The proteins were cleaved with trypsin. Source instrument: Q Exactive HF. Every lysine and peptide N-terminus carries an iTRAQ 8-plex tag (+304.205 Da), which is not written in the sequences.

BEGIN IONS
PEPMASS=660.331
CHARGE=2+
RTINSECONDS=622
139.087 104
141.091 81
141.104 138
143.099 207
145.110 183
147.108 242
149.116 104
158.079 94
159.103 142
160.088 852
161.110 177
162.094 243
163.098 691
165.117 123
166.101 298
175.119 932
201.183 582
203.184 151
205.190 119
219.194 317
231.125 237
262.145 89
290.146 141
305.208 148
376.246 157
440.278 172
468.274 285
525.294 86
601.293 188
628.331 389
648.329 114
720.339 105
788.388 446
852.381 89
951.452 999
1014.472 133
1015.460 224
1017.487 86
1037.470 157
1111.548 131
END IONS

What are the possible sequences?
1. YGM[+15.9949]GTSVER 99%

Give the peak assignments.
{"y1": 175.119, "cleaved tag": 305.208, "a1": 440.278, "b1": 468.274, "b2": 525.294, "prec-CH4SO++": 628.331, "y6": 648.329, "y8-CH4SO": 788.388, "y8": 852.381}

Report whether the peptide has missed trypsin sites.
The peptide contains none.

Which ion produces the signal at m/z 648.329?
What appears at m/z 648.329 is y6, namely the last 6 residues (GTSVER), charge 1+.

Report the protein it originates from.
Pyruvate dehydrogenase E1 component subunit alpha (A0A3Q1I135), residues 288 to 296 (not unique: other genes encoding it, 3).

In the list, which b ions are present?
b1 and b2.